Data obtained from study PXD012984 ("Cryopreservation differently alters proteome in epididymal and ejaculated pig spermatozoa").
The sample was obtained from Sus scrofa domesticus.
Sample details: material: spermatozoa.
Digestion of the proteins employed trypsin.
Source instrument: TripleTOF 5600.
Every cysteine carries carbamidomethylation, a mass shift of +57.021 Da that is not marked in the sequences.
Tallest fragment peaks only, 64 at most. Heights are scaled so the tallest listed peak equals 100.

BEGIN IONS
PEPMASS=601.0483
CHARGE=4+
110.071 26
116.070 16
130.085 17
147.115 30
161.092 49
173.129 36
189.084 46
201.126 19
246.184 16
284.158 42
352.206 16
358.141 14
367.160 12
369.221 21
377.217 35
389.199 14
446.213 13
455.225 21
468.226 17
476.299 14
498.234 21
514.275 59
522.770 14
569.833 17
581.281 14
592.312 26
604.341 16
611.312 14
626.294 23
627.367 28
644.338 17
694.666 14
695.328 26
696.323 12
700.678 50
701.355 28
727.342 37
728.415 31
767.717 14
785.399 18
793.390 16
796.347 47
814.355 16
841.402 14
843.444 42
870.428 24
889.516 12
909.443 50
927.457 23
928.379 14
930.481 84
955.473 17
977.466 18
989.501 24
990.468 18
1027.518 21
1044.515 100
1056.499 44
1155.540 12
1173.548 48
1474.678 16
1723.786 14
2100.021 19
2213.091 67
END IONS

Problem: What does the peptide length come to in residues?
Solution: The peptide has 22 residues.

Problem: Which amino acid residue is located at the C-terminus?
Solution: Lysine, symbol K.

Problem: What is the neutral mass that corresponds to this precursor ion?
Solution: By the relation M = (m/z − 1.00728) × 4, M is 2400.164 Da.

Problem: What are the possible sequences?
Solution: {"TSISSSVHQTSLENSDTLHMVK": "99%"}

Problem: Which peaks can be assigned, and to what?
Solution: {"110.071": "immonium H", "130.085": "y1-NH3+", "147.115": "y1+", "161.092": "a2+", "173.129": "int. SI-CO", "189.084": "b2+", "201.126": "int. SI", "246.184": "y2+", "284.158": "b3-H2O+", "377.217": "y3+", "389.199": "b4+", "455.225": "b9-H2O++", "514.275": "y4+", "522.770": "y9++", "627.367": "y5+", "700.678": "y19+++", "727.342": "b14-H2O++", "728.415": "y6+", "793.390": "y14-NH3++", "843.444": "y7+", "870.428": "y15++", "909.443": "b9-H2O+", "927.457": "b9+", "930.481": "y8+", "1044.515": "y9+", "1155.540": "y10-H2O+", "1173.548": "y10+", "2100.021": "y19+", "2213.091": "y20+"}

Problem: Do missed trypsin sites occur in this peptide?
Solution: No, none.

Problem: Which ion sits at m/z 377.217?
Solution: m/z 377.217 corresponds to y3+, i.e. the last 3 residues (MVK), charge 1+.

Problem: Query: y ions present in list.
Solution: y1, y2, y3, y4, y5, y6, y7, y8, y9, y10, y15, y19 and y20.

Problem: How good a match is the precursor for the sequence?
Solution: Theory gives m/z 601.0471; the error is then +2.1 ppm.